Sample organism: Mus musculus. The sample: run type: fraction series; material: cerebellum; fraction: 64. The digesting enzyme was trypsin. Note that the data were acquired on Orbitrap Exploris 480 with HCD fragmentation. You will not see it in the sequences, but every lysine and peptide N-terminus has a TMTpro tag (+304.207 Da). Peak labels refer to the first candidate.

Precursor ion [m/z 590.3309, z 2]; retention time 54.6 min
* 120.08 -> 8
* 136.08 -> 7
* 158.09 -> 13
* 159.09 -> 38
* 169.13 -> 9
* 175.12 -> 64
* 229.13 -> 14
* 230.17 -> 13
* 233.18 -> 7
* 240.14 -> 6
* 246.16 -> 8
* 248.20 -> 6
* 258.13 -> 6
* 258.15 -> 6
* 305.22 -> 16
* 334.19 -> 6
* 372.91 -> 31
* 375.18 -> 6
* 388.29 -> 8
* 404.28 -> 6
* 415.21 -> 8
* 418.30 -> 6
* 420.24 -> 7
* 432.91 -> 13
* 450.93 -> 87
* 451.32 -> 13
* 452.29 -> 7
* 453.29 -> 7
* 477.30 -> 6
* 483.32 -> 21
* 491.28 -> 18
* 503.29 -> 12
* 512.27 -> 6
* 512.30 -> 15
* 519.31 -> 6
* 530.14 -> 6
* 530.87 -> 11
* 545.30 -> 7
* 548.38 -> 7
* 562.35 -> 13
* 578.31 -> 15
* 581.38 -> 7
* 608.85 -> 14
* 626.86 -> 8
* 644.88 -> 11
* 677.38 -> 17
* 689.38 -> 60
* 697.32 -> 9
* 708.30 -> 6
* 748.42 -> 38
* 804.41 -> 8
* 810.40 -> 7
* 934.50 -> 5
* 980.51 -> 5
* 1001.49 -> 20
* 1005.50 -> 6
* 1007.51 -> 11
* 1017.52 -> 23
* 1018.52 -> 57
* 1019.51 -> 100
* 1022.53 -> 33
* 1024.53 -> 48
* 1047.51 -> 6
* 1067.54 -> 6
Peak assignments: 175.12 -> y1, 689.38 -> y6, 748.42 -> b5, 159.09 -> immonium W, 491.28 -> b2, 677.38 -> b4, 305.22 -> whole tag, 578.31 -> b3, 229.13 -> y2-NH3, 158.09 -> y1-NH3, 415.21 -> y3-NH3, 246.16 -> y2, 804.41 -> y7, 240.14 -> internal-SVA-H2O, 258.15 -> internal-SVA, 934.50 -> b6
Proposed sequence: ADSVAWAR [99%]
Modifications: only the fixed ones | Formula: C46[13C]7H83N13[15N]2O15 | Matched intensity: 31% | Bonds covered: 7 of 7 | Neutral mass: 1178.647 Da | Residues whose order the peaks leave open: none